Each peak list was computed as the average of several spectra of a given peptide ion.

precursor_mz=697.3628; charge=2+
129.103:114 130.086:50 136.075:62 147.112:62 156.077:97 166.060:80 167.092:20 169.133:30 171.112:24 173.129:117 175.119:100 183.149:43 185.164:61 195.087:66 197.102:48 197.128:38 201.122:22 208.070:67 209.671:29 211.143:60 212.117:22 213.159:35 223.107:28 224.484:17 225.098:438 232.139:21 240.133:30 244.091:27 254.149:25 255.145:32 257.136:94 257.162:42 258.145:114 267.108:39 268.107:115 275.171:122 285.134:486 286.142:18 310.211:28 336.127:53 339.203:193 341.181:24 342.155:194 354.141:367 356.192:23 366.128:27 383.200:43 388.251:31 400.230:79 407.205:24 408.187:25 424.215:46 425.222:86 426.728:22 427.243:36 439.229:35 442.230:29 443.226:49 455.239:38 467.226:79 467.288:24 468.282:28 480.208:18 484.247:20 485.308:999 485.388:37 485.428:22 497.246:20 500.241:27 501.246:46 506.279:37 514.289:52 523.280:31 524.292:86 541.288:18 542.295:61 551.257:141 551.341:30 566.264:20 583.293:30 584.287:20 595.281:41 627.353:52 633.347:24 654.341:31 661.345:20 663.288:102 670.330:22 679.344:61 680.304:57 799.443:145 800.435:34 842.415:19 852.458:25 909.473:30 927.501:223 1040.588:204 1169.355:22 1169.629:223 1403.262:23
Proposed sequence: SHEIQTALNPQR
Est. probability: 99%
Also possible: n/a
Formula: C58H96N20O20
Explained intensity: 29%
Bonds covered: 7 of 11
Ions assigned: 175.119 = y1, 197.102 = a2, 225.098 = b2, 336.127 = b3-H2O, 354.141 = b3, 383.200 = y3-NH3, 400.230 = y3, 439.229 = a4, 467.226 = b4, 497.246 = y4-NH3, 595.281 = b5, 627.353 = y5, 799.443 = y7, 800.435 = y7 iso1, 927.501 = y8, 1040.588 = y9, 1169.629 = y10

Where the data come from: Sample organism: Escherichia coli. Fragmentation | HCD.